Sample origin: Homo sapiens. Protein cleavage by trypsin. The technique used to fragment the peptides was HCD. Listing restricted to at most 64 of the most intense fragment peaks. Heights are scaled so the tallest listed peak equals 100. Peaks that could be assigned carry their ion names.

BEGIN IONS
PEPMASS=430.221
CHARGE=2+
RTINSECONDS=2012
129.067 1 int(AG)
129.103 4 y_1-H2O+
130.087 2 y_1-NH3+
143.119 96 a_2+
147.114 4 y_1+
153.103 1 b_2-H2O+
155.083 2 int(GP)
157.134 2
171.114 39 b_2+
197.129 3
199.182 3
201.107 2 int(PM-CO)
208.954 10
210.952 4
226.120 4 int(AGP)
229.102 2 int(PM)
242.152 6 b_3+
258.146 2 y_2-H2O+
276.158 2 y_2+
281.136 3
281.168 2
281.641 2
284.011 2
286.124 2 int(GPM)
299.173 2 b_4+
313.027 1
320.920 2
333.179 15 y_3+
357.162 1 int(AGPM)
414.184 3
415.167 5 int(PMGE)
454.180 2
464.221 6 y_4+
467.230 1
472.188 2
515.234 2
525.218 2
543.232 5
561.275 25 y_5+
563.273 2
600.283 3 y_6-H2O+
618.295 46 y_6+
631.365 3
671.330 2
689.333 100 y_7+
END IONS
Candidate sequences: {"GLAGPMGEK": "very high"}
Mods: none
Share of listed intensity explained: 87%
Bonds covered: 7 of 8